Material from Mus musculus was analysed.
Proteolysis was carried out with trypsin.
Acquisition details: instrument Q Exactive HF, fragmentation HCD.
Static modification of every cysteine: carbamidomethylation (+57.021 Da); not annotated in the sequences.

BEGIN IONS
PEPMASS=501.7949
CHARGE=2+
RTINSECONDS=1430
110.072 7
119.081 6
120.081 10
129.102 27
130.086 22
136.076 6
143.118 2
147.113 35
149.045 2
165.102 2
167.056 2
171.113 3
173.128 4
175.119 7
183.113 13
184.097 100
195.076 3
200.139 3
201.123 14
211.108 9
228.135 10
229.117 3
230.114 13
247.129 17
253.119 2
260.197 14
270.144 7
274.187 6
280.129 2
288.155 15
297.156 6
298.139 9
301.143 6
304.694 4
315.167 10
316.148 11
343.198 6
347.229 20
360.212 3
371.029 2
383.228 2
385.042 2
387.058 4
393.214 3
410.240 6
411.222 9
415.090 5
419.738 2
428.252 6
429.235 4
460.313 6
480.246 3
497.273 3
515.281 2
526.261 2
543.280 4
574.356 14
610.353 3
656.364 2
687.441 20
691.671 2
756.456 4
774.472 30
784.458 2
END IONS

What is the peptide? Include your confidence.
{"K[Succinyl]SLNLSLK": "90%"}

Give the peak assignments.
147.113 y1 +K, 260.197 y2 +L, 347.229 y3 +S, 460.313 y4 +L, 574.356 y5 +N, 687.441 y6 +L, 774.472 y7 +S, 316.148 b2 +K[Succinyl]S, 429.235 b3 +L, 543.280 b4 +N, 656.364 b5 +L, 129.102 y1-H2O, 130.086 y1-NH3, 756.456 y7-H2O, 298.139 b2-H2O, 411.222 b3-H2O, 419.738 b7-H2O²⁺, 201.123 a1, 288.155 a2, 515.281 a4, 200.139 int. LN-CO, 228.135 int. LN, 297.156 int. SLN-H2O, 315.167 int. SLN, 428.252 int. SLNL